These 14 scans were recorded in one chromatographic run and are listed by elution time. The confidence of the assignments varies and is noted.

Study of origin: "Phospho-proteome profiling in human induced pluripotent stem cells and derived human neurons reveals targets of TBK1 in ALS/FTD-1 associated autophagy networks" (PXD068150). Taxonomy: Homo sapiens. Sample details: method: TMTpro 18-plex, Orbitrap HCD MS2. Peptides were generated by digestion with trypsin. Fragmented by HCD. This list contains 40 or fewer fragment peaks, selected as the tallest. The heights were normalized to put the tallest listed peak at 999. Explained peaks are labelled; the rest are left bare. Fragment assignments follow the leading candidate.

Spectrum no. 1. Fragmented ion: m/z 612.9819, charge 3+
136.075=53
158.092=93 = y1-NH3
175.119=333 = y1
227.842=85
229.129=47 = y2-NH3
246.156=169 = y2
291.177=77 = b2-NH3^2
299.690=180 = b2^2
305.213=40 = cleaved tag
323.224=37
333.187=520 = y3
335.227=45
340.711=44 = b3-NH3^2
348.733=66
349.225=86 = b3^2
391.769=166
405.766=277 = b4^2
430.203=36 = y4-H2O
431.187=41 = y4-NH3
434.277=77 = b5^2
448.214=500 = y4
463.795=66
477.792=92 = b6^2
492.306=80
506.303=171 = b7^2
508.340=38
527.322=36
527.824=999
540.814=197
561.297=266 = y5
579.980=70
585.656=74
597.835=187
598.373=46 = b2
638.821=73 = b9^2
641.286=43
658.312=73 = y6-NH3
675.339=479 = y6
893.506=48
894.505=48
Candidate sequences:
- (+304.21)-HRVIGSGC(+47.98)NLDSAR, probability 0.90
Modified residues: a TMTpro tag on the N-terminus and trioxidation on C8; Mass error: +0.3 ppm; Bonds covered: 12 of 13; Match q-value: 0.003; From protein: L-lactate dehydrogenase B chain (LDHB, P07195); Precursor neutral mass: 1835.924 Da

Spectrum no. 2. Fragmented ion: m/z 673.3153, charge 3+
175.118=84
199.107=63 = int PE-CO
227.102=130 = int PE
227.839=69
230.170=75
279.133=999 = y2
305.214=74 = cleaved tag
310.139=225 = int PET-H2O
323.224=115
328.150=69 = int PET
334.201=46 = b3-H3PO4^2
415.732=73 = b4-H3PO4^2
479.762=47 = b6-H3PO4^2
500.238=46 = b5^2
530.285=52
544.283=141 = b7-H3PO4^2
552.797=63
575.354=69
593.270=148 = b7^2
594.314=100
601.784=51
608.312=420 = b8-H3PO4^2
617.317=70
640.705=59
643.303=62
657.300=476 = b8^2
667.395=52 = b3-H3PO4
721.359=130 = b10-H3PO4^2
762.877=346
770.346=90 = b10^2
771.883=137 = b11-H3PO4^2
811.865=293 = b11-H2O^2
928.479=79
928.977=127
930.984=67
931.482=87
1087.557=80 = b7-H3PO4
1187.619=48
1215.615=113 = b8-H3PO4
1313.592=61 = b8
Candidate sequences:
- (+304.21)-RHS(+79.97)YAGEQPETVPY, probability 0.99
Modified residues: a TMTpro tag on the N-terminus and phosphorylation on S3; Mass error: -1.3 ppm; Bonds covered: 5 of 13; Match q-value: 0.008; From protein: Protein FAM83B (FAM83B, Q5T0W9); Precursor neutral mass: 2016.924 Da

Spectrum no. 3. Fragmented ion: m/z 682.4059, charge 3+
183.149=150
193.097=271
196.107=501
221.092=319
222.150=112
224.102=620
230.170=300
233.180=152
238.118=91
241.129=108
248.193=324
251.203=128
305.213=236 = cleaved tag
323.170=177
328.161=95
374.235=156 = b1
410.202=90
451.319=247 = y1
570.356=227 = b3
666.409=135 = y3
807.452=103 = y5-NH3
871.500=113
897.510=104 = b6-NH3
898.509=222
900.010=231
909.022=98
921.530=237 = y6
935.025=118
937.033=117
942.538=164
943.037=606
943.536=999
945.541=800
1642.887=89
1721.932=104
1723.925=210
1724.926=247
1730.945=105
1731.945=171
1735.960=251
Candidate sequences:
- (+304.21)-S(-18.01)PVSTRPLPSASQK(+304.21), probability 0.40
Precursor neutral mass: 2044.196 Da

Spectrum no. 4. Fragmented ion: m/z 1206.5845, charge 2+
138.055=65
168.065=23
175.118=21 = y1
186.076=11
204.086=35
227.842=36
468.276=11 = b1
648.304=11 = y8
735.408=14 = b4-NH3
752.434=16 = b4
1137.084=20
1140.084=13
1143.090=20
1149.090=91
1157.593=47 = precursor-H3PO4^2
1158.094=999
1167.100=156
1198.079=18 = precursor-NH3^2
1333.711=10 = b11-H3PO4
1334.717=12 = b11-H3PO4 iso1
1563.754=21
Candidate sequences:
- (+304.21)-YGARPVSSAAS(+79.97)VYAGAGGSGSR, probability 0.20
- (+304.21)-YGARPVSS(+79.97)AASVYAGAGGSGSR, probability 0.20
- (+304.21)-YGARPVS(+79.97)SAASVYAGAGGSGSR, probability 0.20
The fragments leave the site open.
Precursor neutral mass: 2411.154 Da

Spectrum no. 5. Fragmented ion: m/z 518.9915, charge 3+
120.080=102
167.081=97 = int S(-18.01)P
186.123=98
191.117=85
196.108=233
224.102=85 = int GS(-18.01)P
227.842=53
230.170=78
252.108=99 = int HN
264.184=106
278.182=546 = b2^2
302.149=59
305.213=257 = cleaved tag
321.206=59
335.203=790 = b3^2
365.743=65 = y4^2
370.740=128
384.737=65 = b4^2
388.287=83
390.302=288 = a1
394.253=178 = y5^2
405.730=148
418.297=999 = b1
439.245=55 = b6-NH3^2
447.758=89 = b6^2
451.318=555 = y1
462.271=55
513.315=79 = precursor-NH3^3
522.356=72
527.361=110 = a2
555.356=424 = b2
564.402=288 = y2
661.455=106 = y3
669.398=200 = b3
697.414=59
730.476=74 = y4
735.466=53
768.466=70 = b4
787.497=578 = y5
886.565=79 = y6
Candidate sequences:
- (+304.21)-IHNVGS(-18.01)PLK(+304.21), probability 0.90
Modified residues: a TMTpro tag on the N-terminus, dehydration on S6 and a TMTpro tag on K9; Mass error: -0.8 ppm; Bonds covered: 8 of 8; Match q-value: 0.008; From protein: DNA mismatch repair protein Msh6 (MSH6, P52701); Precursor neutral mass: 1553.953 Da

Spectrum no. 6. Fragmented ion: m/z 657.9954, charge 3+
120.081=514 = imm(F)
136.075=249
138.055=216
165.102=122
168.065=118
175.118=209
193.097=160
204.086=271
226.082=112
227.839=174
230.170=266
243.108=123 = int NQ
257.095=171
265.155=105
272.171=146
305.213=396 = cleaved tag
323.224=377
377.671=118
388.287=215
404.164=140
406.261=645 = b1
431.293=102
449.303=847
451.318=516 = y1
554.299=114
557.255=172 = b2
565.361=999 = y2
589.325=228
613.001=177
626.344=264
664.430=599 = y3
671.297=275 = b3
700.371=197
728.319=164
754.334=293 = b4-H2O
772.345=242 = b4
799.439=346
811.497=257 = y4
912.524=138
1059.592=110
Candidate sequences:
- (+304.21)-TC(+47.98)NTM(+15.99)NQFVNK(+304.21), probability 0.90
Modified residues: a TMTpro tag on the N-terminus, trioxidation on C2, oxidation on M5 and a TMTpro tag on K11; Mass error: -2.2 ppm; Bonds covered: 8 of 10; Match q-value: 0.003; From protein: COP9 signalosome complex subunit 6 (COPS6, Q7L5N1); Precursor neutral mass: 1970.964 Da

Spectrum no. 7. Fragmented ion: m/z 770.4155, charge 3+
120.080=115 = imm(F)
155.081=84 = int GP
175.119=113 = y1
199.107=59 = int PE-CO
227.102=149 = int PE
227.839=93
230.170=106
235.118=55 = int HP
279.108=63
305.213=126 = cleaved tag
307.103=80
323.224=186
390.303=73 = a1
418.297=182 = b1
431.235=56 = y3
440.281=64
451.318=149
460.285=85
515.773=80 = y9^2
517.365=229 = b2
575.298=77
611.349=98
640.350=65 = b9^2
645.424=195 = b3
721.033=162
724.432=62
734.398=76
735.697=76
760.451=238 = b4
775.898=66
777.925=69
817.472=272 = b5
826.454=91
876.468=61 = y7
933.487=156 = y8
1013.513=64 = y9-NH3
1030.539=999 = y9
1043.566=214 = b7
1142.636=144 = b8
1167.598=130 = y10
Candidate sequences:
- (+304.21)-LVQN(+0.98)GPEVHPGANFIQQR, probability 0.99
Modified residues: a TMTpro tag on the N-terminus and deamidation on N4; Mass error: -0.1 ppm; Bonds covered: 12 of 17; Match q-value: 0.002; From protein: DNA-directed RNA polymerase III subunit RPC1 (POLR3A, O14802); Precursor neutral mass: 2308.225 Da

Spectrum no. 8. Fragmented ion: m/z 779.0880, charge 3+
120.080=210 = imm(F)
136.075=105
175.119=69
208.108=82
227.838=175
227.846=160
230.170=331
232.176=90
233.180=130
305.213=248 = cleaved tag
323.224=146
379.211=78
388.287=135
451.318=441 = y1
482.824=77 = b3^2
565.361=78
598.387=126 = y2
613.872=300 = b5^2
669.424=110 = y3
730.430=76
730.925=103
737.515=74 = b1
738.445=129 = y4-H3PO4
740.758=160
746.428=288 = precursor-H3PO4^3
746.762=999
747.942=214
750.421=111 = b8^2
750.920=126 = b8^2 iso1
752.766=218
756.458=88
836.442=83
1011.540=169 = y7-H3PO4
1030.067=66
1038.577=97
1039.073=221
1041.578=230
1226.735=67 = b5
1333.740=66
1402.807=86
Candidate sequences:
- (+304.21)-K(+304.21)VQFDGTN(+0.98)S(+79.97)AFK(+304.21), probability 0.80
Precursor neutral mass: 2334.242 Da

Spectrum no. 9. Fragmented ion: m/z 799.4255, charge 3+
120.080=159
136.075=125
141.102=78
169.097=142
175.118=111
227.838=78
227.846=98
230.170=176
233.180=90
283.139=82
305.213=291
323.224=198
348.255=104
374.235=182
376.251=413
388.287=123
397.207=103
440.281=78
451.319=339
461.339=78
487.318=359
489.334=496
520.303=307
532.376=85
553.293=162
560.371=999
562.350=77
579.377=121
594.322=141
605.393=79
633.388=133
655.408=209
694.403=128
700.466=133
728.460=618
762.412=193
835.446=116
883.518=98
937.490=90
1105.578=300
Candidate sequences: unknown
Precursor neutral mass: 2395.255 Da

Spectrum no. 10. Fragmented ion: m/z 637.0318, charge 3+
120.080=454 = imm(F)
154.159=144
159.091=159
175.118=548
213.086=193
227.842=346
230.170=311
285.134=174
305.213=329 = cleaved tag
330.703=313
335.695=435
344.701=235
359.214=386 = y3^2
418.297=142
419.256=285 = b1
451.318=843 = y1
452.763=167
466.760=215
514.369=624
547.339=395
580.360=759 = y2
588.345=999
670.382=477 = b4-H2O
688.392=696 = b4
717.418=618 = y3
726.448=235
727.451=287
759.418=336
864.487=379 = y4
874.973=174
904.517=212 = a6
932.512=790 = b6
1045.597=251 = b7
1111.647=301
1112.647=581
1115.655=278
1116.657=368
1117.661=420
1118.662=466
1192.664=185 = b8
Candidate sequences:
- (+304.21)-NLS(-18.01)SPFIFHEK(+304.21), probability 0.45
- (+304.21)-NLSS(-18.01)PFIFHEK(+304.21), probability 0.45
The fragments leave the site open.
From protein: Cationic amino acid transporter 2 (SLC7A2, P52569); Precursor neutral mass: 1908.074 Da

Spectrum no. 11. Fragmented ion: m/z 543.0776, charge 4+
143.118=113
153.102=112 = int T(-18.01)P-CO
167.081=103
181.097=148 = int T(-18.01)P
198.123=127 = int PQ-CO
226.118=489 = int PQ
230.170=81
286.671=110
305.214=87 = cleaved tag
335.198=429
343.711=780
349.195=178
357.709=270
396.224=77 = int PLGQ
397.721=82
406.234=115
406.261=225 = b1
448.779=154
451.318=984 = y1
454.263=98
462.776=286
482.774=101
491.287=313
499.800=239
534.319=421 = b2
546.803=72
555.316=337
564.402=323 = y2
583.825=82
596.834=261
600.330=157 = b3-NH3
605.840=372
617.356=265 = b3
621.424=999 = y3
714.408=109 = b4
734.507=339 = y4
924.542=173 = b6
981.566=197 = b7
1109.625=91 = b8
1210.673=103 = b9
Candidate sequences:
- (+304.21)-TQT(-18.01)PPLGQTPQLGLK(+304.21), probability 0.90
Modified residues: a TMTpro tag on the N-terminus, dehydration on T3 and a TMTpro tag on K15; Mass error: -0.1 ppm; Bonds covered: 12 of 14; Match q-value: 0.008; From protein: Eukaryotic translation initiation factor 4 gamma 2 (EIF4G2, P78344); Precursor neutral mass: 2168.281 Da

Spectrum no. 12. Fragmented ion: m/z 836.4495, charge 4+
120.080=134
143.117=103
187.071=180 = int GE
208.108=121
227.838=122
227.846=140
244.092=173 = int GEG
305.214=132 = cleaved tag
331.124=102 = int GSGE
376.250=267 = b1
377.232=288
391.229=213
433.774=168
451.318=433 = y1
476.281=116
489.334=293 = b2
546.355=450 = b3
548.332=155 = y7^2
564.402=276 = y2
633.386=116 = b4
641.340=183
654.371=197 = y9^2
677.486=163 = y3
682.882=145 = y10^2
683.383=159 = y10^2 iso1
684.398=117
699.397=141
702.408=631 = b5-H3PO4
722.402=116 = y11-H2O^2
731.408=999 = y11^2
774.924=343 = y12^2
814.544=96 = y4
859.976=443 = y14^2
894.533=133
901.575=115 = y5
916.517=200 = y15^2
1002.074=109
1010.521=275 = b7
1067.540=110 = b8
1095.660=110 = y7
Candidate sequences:
- (+304.21)-AIGSS(+79.97)PLGSGEGLLGLSPGPN(+0.98)GHSHLLK(+304.21) selected as M+1, probability 0.90
Modified residues: a TMTpro tag on the N-terminus, phosphorylation on S5, deamidation on N21 and a TMTpro tag on K28; Bonds covered: 18 of 27; From protein: Ribonucleoprotein PTB-binding 1 (RAVER1, Q8IY67); Precursor neutral mass: 3341.769 Da (M+1 peak)

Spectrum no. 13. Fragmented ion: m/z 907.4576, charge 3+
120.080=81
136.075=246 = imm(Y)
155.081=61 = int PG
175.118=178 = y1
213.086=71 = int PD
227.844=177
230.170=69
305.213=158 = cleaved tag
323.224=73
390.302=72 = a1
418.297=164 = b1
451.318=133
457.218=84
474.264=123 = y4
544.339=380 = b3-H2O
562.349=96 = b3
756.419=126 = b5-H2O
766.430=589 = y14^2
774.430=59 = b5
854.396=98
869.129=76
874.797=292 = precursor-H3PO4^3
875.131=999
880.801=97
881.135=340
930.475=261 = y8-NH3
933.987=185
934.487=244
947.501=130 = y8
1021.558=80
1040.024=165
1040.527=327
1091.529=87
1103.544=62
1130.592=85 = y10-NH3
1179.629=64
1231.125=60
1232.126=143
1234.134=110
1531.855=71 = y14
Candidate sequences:
- (+304.21)-LGSPDY(+79.97)GN(+0.98)SALLSLPGYRPTTR, probability 0.75
- (+304.21)-LGS(+79.97)PDYGNSALLSLPGYRPTTR selected as M+1, probability 0.05
Precursor neutral mass: 2719.351 Da

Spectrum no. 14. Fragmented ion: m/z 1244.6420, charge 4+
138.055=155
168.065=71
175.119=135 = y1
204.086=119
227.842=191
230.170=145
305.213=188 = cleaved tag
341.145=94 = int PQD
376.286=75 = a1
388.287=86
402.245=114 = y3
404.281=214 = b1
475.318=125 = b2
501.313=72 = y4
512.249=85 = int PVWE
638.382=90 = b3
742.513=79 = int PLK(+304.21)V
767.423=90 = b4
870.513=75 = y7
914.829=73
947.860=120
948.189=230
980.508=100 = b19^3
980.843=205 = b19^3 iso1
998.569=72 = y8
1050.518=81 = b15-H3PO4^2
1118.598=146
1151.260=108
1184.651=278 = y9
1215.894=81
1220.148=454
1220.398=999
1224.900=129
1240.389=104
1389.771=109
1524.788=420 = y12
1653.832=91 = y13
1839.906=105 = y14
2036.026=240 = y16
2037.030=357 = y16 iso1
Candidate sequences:
- (+304.21)-VAYEGS(+79.97)DSEK(+304.21)GEGAEPLK(+304.21)VPVWEPQDWQQQLVNIR selected as M+1, probability 0.55
- (+304.21)-VAYEGSDS(+79.97)EK(+304.21)GEGAEPLK(+304.21)VPVWEPQDWQQQLVNIR selected as M+1, probability 0.35
The fragments leave the site open.
From protein: Endonuclease III-like protein 1 (NTHL1, P78549); Precursor neutral mass: 4974.539 Da (M+1 peak)